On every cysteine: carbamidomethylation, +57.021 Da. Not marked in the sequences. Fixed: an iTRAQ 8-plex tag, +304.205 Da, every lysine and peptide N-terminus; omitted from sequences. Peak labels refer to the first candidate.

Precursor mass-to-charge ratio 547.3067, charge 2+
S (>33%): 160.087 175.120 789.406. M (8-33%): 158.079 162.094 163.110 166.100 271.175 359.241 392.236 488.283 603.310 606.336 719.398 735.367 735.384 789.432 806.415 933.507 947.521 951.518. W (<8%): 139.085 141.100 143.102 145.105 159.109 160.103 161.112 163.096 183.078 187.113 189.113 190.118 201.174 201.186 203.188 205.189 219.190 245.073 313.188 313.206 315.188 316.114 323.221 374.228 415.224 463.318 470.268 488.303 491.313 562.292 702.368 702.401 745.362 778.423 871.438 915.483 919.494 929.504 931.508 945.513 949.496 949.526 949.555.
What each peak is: 175.120 = y1, 271.175 = y2-NH3, 316.114 = DEA internal, 359.241 = y3, 463.318 = a2, 470.268 = y4-H2O, 488.283 = y4, 491.313 = b2, 603.310 = y5, 606.336 = b3, 702.368 = y6, 735.384 = b4, 778.423 = a5, 806.415 = b5, 919.494 = b6
Peptide call: SVDEALR
Estimated confidence: 99%
Calculated monoisotopic mass: 1092.6082 Da; Share of listed intensity explained: 27%; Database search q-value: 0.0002; Observed mass: 1092.599 Da

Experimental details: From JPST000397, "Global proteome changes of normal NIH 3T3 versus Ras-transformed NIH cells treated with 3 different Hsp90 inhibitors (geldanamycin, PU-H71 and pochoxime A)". The sample analysed here came from Mus musculus. Sample conditions: material: cultured fibroblast cells; time: 24 h treatment; medium: DMEM with 10% fetal bovine serum; mixed in run: normal NIH-3T3 and Ras-transformed NIH-3T3 cells treated with vehicle (DMSO), geldanamycin, PU-H71 or pochoxime A. Digestion protease: trypsin. Instrument: TripleTOF 5600.